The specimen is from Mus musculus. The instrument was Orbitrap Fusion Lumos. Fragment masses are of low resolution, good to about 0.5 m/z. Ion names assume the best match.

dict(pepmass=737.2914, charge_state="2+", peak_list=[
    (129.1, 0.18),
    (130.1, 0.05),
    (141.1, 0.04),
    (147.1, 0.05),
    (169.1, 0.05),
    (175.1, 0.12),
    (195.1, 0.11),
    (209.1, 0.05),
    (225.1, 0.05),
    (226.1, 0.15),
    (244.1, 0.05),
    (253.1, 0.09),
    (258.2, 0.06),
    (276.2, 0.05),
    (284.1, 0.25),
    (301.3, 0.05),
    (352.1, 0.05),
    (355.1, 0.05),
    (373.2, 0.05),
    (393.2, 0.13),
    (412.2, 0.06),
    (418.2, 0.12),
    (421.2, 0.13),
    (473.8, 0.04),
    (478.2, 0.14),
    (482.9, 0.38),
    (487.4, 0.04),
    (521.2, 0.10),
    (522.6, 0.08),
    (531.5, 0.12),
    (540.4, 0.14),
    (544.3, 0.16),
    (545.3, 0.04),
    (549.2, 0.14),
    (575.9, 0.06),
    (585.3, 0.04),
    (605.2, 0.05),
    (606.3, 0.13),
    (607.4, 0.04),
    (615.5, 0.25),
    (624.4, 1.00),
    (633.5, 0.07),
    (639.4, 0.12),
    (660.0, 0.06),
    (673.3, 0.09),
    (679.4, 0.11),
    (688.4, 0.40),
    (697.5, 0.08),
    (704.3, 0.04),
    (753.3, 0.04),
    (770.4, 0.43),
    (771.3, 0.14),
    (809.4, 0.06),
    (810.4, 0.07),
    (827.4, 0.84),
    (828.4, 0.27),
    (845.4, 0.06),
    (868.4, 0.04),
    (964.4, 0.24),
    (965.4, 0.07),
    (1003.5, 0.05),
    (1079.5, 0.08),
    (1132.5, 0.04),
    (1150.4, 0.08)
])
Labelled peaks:
175.1: y1+
418.2: y4+
585.3: y5+
868.4: y8+
129.1: b2+
226.1: b3+
412.2: b5+
549.2: b6+
606.3: b7+
487.4: y5-H3PO4+
544.3: y6-H3PO4+
673.3: y7-H3PO4+
753.3: y7-H2O+
770.4: y8-H3PO4+
827.4: y9-H3PO4+
964.4: y10-H3PO4+
482.9: y10-H3PO4++
1079.5: y11-H3PO4+
540.4: y11-H3PO4++
1150.4: y12-H3PO4+
575.9: y12-H3PO4++
624.4: y13-H3PO4++
660.0: y14-H3PO4++
209.1: b3-NH3+
521.2: a6+
688.4: precursor-H3PO4++
545.3: y6-H3PO4+ 13C
607.4: b7+ 13C
828.4: y9-H3PO4+ 13C
965.4: y10-H3PO4+ 13C
Leading candidate: GAPADHGPEGS(ph)GGER
Assignment confidence: 0.99
Mods: phosphorylation on S11; Chemical formula: C55H85N20O26P; Calculated mass: 1472.5682 Da; Error: +0.1 ppm; From protein: Translocation protein SEC62 (Sec62, Q8BU14); Position in protein: 325-339; Taxon: Mus musculus; Observed mass: 1472.568 Da